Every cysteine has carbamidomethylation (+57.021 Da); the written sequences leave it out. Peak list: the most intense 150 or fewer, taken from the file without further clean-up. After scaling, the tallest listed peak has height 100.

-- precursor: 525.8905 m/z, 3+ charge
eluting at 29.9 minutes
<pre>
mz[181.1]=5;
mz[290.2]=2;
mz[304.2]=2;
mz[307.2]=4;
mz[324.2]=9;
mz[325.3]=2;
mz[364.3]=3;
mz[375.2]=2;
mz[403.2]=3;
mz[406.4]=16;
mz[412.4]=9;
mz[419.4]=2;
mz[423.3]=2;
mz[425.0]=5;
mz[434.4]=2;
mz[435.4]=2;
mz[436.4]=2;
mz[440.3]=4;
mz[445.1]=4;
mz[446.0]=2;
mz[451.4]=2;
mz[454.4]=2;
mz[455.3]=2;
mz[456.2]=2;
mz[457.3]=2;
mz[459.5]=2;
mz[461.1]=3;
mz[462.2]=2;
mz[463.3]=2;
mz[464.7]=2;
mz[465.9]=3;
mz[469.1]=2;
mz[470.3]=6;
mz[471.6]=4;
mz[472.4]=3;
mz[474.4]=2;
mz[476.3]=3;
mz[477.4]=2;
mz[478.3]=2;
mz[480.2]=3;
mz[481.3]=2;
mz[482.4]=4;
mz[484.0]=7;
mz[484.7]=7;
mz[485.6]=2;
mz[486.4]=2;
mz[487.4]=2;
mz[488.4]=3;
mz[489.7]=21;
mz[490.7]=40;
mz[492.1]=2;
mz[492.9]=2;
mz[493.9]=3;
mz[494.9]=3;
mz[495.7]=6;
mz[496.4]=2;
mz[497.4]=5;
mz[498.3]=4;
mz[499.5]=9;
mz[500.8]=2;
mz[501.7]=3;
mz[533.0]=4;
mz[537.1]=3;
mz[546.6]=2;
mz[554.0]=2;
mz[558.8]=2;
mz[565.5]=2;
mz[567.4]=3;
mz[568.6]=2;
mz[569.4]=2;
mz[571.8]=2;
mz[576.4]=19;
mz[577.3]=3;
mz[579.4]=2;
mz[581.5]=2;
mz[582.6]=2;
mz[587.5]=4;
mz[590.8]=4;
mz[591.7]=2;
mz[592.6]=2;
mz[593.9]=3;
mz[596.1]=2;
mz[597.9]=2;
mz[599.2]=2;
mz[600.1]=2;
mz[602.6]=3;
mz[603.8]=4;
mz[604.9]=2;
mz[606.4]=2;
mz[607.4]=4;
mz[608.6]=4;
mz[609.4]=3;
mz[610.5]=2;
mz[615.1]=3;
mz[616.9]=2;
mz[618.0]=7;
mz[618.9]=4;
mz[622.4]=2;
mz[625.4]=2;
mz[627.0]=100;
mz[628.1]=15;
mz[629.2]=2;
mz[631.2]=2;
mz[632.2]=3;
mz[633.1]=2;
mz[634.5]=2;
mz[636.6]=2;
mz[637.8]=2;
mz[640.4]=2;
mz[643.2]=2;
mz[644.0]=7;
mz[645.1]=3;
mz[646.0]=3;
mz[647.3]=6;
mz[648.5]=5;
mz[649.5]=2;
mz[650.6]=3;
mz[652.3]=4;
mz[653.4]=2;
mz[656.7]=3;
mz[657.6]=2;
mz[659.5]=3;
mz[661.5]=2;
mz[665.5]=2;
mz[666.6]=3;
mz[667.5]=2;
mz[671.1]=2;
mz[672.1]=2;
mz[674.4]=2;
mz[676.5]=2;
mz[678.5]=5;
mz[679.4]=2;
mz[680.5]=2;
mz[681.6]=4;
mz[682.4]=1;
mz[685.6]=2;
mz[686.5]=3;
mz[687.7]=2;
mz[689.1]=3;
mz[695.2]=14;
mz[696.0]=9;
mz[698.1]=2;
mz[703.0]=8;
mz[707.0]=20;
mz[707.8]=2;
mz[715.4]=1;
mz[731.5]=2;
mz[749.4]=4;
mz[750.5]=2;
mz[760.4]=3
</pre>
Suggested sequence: YCTSSEVAAHYCK
Confidence: 99%
Error: +0.2 ppm; Cleavages seen: 8 of 12; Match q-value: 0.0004; Protein: Phospholipid-transporting ATPase ABCA3 (ABCA3, Q99758); Protein positions: 1273-1285; Order taken from the database: E6-V7, Y11-K13
Annotated peaks: y3 470.3; y4 607.4; y5 678.5; y6 749.4; y8(2+) 489.7; y10(2+) 576.4; y11(2+) 627.0; y12(2+) 707.0; b2 324.2; y11-H2O(3+) 412.4; y5+i 679.4; y6+i 750.5

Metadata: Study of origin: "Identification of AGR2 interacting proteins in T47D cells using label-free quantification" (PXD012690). Sample source (organism): Homo sapiens. Recorded for this sample: strain: T47D; material: cell lysate pull-down eluate; medium: DMEM high glucose with 10% fetal bovine serum. The peptides result from digestion with trypsin. Which instrument and fragmentation? LTQ Orbitrap Velos and CID. Expect fragment mass errors of up to 0.5 m/z.